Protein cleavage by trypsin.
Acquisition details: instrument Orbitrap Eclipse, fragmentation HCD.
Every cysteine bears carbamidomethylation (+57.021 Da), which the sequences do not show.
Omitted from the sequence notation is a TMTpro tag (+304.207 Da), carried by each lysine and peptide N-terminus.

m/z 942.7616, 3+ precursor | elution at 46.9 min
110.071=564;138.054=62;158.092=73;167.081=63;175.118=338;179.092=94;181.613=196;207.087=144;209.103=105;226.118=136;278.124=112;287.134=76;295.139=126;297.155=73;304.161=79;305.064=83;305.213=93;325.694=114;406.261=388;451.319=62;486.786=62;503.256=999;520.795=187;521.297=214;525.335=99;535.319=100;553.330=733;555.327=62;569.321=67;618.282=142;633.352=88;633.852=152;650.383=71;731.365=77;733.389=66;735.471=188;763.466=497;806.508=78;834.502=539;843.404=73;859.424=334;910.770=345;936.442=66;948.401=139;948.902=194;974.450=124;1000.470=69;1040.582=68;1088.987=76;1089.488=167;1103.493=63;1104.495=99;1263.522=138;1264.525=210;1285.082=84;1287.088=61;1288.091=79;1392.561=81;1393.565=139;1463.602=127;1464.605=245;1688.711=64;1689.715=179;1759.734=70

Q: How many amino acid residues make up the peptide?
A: Residue count: 21.

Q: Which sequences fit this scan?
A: TFPLAHS[Phospho]PQAECEDQLDAQER
Match probability: 99%

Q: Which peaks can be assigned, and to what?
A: y1 +R (175.118), y2 +E (304.161), y4 +AQ (503.256), y5 +D (618.282), y6 +L (731.365), y7 +Q (859.424), y8 +D (974.450), y9 +E (1103.493), y10 +C (1263.522), y11 +E (1392.561), y12 +A (1463.602), y14 +PQ (1688.711), b1 +T (406.261), b2 +F (553.330), b3 +P (650.383), b4 +L (763.466), b5 +A (834.502), y1-NH3 (158.092), y2-NH3 (287.134), b2-H2O (535.319), b7-H3PO4 (1040.582), b7-H3PO4 2+ (520.795), b8-H3PO4 2+ (569.321), b9-H3PO4 2+ (633.352), b11-H3PO4 2+ (733.389), a2 (525.335), a4 (735.471), a5 (806.508), int. AH (209.103), int. PQ (226.118), int. PQA (297.155), int. HS[Phospho] (305.064), imm(H) (110.071), cleaved tag (305.213), b7-H3PO4 2+ M+1 (521.297), y10 M+1 (1264.525)

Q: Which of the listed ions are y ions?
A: y1, y2, y4, y5, y6, y7, y8, y9, y10, y11, y12 and y14.

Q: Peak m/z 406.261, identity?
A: The identity of the m/z 406.261 peak is b1: the first residue (T), charge 1+.